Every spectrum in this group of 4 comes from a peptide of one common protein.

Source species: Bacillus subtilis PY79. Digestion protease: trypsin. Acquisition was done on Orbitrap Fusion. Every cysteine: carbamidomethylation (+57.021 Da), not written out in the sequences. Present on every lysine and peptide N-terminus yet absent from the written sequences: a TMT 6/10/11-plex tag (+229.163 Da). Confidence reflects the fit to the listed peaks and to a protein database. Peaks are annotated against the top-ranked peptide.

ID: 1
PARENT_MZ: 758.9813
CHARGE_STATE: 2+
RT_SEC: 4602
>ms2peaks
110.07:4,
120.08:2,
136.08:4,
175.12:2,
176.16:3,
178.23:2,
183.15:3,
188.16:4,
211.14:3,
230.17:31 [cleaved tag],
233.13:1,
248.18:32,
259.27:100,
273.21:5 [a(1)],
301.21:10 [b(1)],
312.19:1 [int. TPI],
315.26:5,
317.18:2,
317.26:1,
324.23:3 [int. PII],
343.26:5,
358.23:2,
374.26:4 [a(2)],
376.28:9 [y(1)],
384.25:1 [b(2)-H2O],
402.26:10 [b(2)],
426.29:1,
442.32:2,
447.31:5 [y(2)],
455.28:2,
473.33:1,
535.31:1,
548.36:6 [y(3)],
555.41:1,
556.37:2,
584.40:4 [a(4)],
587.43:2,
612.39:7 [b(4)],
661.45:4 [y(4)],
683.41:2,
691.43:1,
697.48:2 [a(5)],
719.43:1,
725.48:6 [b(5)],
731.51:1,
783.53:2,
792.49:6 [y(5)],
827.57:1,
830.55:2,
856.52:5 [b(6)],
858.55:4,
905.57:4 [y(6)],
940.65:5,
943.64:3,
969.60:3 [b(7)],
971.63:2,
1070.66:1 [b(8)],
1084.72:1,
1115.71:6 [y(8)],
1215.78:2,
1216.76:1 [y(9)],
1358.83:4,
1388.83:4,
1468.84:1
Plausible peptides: {"ATPIIMLTAK": "99%"}

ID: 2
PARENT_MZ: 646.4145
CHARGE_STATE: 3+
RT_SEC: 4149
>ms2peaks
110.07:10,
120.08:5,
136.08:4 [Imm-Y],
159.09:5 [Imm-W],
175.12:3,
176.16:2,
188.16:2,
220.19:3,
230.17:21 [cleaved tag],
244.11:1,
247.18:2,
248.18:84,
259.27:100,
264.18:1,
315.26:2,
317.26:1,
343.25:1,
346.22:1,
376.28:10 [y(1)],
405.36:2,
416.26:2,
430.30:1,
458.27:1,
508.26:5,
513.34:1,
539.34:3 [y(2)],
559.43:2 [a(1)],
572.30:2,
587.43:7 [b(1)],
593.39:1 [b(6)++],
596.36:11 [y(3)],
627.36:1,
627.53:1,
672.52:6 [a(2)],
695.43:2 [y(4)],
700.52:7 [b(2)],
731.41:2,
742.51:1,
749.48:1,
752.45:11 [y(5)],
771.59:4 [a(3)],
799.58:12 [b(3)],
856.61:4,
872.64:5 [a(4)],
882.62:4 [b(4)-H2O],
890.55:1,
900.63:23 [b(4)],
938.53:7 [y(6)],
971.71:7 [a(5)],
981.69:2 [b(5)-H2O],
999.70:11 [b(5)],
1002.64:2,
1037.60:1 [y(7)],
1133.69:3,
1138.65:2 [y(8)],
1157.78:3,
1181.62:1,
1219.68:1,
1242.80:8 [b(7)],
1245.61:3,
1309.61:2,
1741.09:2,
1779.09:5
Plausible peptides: {"KIVTVWGVGYK": "90%"}

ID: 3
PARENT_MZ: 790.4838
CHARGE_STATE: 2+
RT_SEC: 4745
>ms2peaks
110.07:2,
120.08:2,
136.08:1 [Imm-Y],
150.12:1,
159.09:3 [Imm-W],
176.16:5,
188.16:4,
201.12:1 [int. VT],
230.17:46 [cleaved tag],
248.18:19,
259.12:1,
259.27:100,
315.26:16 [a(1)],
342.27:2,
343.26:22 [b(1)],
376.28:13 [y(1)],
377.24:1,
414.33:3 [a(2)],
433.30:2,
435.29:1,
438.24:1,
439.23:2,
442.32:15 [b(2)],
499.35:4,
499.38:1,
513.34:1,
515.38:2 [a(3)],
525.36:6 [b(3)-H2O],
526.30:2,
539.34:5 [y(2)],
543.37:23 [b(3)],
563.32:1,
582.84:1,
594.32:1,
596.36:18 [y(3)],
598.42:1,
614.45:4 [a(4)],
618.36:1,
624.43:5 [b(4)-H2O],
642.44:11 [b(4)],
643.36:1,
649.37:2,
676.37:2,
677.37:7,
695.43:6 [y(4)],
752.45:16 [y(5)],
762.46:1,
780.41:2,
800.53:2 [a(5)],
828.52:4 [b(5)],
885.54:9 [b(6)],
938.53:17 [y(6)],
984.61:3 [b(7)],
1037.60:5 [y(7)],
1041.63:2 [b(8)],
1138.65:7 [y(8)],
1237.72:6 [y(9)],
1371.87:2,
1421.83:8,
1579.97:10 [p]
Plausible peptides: {"IVTVWGVGYK": "99%"}

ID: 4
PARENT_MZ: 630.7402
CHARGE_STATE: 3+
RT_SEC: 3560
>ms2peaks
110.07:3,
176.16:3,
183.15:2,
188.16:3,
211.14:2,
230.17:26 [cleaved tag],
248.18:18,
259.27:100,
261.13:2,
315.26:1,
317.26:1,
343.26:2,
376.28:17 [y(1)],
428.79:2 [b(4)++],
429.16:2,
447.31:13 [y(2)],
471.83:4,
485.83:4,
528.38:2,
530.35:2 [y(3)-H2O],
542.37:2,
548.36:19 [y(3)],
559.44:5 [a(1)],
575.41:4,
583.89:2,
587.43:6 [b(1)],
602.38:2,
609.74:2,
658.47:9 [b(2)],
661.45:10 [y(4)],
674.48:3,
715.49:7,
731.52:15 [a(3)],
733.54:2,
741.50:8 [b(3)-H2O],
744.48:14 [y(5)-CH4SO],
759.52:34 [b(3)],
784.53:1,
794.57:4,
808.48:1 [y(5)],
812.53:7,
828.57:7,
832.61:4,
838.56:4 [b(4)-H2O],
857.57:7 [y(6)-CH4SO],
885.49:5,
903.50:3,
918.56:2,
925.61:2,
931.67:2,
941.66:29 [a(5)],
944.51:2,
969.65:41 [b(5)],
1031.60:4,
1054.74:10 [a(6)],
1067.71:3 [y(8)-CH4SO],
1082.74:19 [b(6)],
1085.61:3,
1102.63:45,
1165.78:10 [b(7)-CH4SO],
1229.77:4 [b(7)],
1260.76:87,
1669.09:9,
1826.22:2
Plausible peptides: {"KATPIIM[Oxidation]LTAK": "99%"}

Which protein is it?
Transcriptional regulatory protein ResD (resD, P35163).

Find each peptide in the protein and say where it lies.
KATPIIMLTAK (76-86), ATPIIMLTAK (77-86), KIVTVWGVGYK (224-234), IVTVWGVGYK (225-234).

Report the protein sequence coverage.
In residues: 22 of 240, or 9%.